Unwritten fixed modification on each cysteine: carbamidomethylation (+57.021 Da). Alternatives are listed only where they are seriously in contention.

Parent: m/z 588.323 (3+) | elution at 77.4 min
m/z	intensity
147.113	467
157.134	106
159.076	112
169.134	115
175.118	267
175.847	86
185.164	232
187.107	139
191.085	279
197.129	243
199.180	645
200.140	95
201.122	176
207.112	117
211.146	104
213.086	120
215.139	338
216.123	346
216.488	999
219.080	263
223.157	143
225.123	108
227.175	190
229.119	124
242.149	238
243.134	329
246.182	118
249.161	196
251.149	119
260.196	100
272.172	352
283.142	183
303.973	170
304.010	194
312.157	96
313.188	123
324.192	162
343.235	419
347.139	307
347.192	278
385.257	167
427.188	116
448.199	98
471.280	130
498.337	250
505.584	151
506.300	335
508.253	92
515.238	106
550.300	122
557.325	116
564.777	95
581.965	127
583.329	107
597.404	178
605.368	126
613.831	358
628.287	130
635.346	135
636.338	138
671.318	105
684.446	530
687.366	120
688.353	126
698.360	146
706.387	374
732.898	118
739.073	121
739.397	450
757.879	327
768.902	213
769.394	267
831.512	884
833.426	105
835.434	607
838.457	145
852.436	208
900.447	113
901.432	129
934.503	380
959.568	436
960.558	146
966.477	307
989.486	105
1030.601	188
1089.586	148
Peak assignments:
147.113: y1
246.182: y2
343.235: y3
506.300: y4
605.368: y5
960.558: y8
1089.586: y9
613.831: y10 2+
687.366: y11 2+
768.902: y12 2+
227.175: b2
199.180: a2
First choice: ILYFHENQLVYPVK (99%)
Chemical formula: C86H127N19O21
Bonds covered: 10 of 13
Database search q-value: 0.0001
Protein match: tRNA-queuosine alpha-mannosyltransferase (GTDC1, Q08DA7)
Neutral mass: 1761.947 Da
Order taken from the database: N7-L9

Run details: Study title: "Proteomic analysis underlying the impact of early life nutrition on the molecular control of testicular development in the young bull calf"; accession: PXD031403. The sample under study is from Bos taurus. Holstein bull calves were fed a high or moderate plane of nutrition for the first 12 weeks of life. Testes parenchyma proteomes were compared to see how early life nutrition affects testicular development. Sample conditions: material: testes parenchyma. The enzyme used for digestion was trypsin. The mass spectrometer used was Q Exactive, with HCD as the fragmentation method.